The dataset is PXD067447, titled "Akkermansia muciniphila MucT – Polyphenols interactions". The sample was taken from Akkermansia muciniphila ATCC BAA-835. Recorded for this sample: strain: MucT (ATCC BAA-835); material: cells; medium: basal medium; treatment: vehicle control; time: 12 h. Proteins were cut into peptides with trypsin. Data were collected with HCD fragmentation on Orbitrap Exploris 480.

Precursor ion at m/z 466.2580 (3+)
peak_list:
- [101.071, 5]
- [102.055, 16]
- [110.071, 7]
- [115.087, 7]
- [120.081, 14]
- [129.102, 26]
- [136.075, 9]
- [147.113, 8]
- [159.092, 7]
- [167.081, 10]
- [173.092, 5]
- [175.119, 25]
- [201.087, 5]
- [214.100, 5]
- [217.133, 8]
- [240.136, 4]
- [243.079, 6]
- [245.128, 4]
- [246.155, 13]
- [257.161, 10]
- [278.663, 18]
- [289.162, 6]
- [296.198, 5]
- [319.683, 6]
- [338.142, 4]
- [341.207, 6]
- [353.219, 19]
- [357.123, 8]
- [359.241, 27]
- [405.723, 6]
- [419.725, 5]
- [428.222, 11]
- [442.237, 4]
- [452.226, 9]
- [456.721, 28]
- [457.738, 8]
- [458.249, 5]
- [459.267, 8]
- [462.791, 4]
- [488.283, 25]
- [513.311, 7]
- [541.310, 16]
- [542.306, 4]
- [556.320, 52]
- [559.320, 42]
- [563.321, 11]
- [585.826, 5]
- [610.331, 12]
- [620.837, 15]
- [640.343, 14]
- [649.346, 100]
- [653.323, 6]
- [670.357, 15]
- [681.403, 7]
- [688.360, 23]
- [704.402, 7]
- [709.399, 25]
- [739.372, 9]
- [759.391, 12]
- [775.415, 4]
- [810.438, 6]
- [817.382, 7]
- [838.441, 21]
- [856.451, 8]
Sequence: VGDRIPAEAELAR, probability 0.99
Calculated mass: 1395.7470 Da
Precursor error: +3.7 ppm
Matched intensity: 58%
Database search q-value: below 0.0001
Source protein: GntR domain protein (Amuc_1180, B2URC0)
Protein's organism: Akkermansia muciniphila
Fragment annotation: 102.055 -> imm(E) | 129.102 -> a2 | 173.092 -> int AE-CO | 175.119 -> y1 | 201.087 -> int AE | 246.155 -> y2 | 319.683 -> b6²⁺ | 359.241 -> y3 | 419.725 -> b8²⁺ | 428.222 -> b4 | 442.237 -> int GDRI | 488.283 -> y4 | 513.311 -> a5 | 541.310 -> b5 | 559.320 -> y5 | 563.321 -> y10²⁺ | 620.837 -> y11²⁺ | 640.343 -> y12-H2O²⁺ | 649.346 -> y12²⁺ | 670.357 -> y6-H2O | 681.403 -> a7 | 688.360 -> y6 | 709.399 -> b7 | 759.391 -> y7 | 838.441 -> b8 | 856.451 -> y8